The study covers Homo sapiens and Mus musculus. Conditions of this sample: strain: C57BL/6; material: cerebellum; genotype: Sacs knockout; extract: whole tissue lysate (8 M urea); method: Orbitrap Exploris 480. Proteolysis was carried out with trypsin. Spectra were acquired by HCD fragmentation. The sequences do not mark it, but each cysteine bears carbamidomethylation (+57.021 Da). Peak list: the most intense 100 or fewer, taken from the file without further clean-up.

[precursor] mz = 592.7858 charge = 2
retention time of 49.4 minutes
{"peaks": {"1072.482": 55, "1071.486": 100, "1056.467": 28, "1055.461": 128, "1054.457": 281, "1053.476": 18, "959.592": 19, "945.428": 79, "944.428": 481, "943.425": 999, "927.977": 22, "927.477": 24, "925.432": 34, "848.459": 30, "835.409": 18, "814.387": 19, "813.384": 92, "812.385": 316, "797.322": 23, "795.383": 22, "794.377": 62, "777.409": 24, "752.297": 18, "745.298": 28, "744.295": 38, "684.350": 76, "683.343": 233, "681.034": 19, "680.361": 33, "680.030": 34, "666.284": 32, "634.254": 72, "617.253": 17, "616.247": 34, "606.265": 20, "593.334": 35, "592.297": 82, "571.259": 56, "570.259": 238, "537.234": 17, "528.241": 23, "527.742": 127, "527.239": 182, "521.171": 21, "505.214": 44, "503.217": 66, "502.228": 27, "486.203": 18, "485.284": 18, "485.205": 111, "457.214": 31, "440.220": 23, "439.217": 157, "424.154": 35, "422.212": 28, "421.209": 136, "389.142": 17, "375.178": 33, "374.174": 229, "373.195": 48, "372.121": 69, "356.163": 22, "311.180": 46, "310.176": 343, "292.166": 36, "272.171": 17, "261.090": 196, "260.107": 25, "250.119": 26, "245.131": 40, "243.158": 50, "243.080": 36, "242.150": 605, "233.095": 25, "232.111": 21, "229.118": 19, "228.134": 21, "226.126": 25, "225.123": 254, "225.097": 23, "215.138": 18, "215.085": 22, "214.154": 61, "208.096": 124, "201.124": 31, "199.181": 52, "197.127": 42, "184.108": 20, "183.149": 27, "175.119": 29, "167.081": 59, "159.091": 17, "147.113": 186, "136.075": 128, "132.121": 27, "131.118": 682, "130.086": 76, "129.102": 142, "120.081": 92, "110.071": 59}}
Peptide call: LQMELMEYK (confidence 0.99)
Mods: none | Elemental formula: C52H85N11O16S2 | Calculated monoisotopic mass: 1183.5617 Da | Mass error: -3.9 ppm | Share of listed intensity explained: 74% | Backbone bonds with an ion: 8 of 8 | Order taken from the database: none
Peaks accounted for: 147.11: y1, 310.18: y2, 439.22: y3, 570.26: y4, 683.34: y5, 812.39: y6, 943.43: y7, 1071.49: y8, 242.15: b2, 502.23: b4, 129.10: y1-H2O, 130.09: y1-NH3, 292.17: y2-H2O, 421.21: y3-H2O, 794.38: y6-H2O, 1053.48: y8-H2O, 1054.46: y8-NH3, 527.24: y8-H2O^2, 225.12: b2-NH3, 356.16: b3-NH3, 485.21: b4-NH3, 214.15: a2, 232.11: internal QM-CO, 233.10: internal ME-CO, 243.08: internal ME-H2O, 245.13: internal LM, 260.11: internal QM, 261.09: internal ME, 374.17: internal MEL, 424.15: internal MEY, 503.22: internal ELME, 505.21: internal MELM, 537.23: internal LMEY, 136.08: Imm-Y, 226.13: b2-NH3 iso1, 311.18: y2 iso1, 375.18: internal MEL iso1, 422.21: y3-H2O iso1, 440.22: y3 iso1, 527.74: y8-H2O^2 iso1, 528.24: y8-H2O^2 iso2, 571.26: y4 iso1, 684.35: y5 iso1, 795.38: y6-H2O iso1, 813.38: y6 iso1, 814.39: y6 iso2, 944.43: y7 iso1, 945.43: y7 iso2, 1055.46: y8-NH3 iso1, 1056.47: y8-NH3 iso2, 1072.48: y8 iso1